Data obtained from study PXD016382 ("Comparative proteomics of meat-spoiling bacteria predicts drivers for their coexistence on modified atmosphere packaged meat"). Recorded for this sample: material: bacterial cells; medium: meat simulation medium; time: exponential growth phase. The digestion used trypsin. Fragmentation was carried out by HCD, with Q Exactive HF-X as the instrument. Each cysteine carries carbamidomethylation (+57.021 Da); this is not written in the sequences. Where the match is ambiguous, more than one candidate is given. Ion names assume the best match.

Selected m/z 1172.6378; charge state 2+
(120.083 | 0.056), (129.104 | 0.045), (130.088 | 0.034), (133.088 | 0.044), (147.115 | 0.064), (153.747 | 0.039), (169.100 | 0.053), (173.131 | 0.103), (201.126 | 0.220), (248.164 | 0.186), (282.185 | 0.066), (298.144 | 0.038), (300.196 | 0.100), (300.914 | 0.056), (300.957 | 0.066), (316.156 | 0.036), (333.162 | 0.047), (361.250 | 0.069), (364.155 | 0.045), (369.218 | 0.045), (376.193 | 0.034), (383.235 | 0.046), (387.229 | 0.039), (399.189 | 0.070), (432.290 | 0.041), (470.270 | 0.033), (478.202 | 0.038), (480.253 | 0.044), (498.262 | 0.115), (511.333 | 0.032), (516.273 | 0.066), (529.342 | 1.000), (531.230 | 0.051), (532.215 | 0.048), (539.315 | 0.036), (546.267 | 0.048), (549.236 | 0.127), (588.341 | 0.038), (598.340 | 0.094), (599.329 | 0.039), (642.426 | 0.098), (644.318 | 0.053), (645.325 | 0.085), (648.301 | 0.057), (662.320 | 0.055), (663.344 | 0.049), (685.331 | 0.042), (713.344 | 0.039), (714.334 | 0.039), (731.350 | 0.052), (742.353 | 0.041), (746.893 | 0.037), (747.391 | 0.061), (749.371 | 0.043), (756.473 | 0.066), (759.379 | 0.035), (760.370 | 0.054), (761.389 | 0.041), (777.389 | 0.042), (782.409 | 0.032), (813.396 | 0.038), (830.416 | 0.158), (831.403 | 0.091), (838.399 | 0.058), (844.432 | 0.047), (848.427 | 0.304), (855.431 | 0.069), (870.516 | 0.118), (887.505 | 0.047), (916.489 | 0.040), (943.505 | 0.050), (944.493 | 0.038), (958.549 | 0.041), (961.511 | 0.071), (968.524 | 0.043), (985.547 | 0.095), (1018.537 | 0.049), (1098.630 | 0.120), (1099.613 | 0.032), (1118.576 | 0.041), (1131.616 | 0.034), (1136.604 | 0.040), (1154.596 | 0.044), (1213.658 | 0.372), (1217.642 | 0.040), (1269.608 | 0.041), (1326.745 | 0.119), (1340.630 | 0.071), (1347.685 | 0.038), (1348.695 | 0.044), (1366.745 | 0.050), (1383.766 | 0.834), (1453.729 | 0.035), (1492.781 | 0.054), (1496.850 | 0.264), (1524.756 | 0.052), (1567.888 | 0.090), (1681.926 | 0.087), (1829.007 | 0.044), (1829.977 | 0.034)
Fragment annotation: 147.12 -> y1, 248.16 -> y2, 361.25 -> y3, 432.29 -> y4, 529.34 -> y5, 642.43 -> y6, 756.47 -> y7, 870.52 -> y8, 985.55 -> y9, 1098.63 -> y10, 1213.66 -> y11, 1326.75 -> y12, 1383.77 -> y13, 1496.85 -> y14, 1567.89 -> y15, 1681.93 -> y16, 1829.01 -> y17, 201.13 -> b2, 300.20 -> b3, 387.23 -> b4, 516.27 -> b5, 663.34 -> b6, 777.39 -> b7, 848.43 -> b8, 961.51 -> b9, 1018.54 -> b10, 1131.62 -> b11, 129.10 -> y1-18, 130.09 -> y1-17, 511.33 -> y5-18, 968.52 -> y9-17, 1366.75 -> y13-17, 282.19 -> b3-18, 369.22 -> b4-18, 498.26 -> b5-18, 759.38 -> b7-18, 830.42 -> b8-18, 831.40 -> b8-17, 943.51 -> b9-18, 944.49 -> b9-17, 173.13 -> a2, 169.10 -> int(PA), 298.14 -> int(VSE-18), 316.16 -> int(VSE), 333.16 -> int(FNA), 364.16 -> int(SEF), 383.24 -> int(PAIT), 478.20 -> int(SEFN), 120.08 -> immonium F
Proposed peptide: TVVSEFNAIGIDLDNNLPAITK, almost certain
Modifications: none
Chemical formula: C104H170N26O35
Calculated monoisotopic mass: 2343.2322 Da
Share of listed intensity explained: 70%
Cleavages seen: 20 of 21